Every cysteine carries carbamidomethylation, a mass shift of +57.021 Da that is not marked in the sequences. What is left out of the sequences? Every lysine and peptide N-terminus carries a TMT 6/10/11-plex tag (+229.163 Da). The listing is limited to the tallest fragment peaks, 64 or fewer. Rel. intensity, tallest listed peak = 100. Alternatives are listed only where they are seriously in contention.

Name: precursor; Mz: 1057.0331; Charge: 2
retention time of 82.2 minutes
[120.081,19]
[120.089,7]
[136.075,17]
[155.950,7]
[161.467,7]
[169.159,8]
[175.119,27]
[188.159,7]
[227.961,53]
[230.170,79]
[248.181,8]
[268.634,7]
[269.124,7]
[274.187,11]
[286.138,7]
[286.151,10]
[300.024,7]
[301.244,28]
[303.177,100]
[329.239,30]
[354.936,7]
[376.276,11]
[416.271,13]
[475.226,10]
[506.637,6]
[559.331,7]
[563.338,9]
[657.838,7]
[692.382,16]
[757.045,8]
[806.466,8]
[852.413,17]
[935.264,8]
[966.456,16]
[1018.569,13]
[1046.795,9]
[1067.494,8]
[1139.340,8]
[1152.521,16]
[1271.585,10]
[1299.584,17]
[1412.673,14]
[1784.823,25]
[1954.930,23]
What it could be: {"VSFECNEGFILIGDQR": 0.99}
PTMs: only the fixed ones | Elemental formula: C90[13C]4H146N23[15N]O29S | Error: +0.2 ppm | Cleavages seen: 13 of 15 | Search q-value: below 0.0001 | Protein match: Protein mesh (mesh, Q0KHY3) | Taxon: Drosophila melanogaster
Fragment annotation:
y1 175.119
y2 303.177
y4 475.226
y9 1018.569
y15 1784.823
b1 329.239
b2 416.271
b3 563.338
b4 692.382
b5 852.413
b6 966.456
b8 1152.521
b9 1299.584
b10 1412.673
y2-NH3 286.151
a1 301.244
a9 1271.585
internal IGD 286.138
immonium F 120.081
whole tag 230.170

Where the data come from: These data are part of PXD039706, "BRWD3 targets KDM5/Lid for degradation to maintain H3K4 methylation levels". Sample from Drosophila melanogaster. Sample details: material: embryos; time: 18-24 h after egg laying; extract: anti-HA immunoprecipitation; mixed conditions: BRWD3-HA IP and Oregon-R control IP, 3 replicates each. Digest: trypsin. Acquisition details: instrument Orbitrap Fusion, fragmentation HCD.